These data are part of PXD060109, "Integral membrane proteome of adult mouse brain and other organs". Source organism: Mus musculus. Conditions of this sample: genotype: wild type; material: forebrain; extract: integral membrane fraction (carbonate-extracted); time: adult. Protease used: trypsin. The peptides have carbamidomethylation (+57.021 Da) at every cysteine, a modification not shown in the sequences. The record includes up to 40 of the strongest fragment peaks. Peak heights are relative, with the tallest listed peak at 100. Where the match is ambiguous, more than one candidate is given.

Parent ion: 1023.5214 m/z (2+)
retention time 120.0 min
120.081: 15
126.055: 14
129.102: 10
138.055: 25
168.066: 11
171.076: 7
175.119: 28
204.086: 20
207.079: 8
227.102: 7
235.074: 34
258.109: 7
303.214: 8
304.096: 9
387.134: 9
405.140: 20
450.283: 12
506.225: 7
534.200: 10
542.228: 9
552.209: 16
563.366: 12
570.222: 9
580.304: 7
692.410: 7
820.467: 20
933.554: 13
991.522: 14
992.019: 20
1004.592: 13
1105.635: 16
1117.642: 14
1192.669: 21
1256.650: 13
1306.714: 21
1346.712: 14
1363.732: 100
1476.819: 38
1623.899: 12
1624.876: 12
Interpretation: M(+15.99)SSTFIGNSTAIQELFKR [99%]
Modifications: oxidation on M1
Monoisotopic mass: 2045.0252 Da
Residues the ladder does not order: M1-S2, S3-T4
Fragment ions:
- 120.081: immonium F
- 171.076: b2-CH4SO
- 175.119: y1
- 207.079: a2
- 235.074: b2
- 258.109: b3-CH4SO
- 303.214: y2
- 304.096: b3-H2O
- 405.140: b4-H2O
- 450.283: y3
- 506.225: b5-CH4SO
- 542.228: a5
- 552.209: b5-H2O
- 563.366: y4
- 570.222: b5
- 692.410: y5
- 820.467: y6
- 933.554: y7
- 991.522: precursor-CH4SO^2
- 992.019: precursor-CH4SO^2 iso1
- 1004.592: y8
- 1105.635: y9
- 1192.669: y10
- 1306.714: y11
- 1346.712: y12-NH3
- 1363.732: y12
- 1476.819: y13
- 1623.899: y14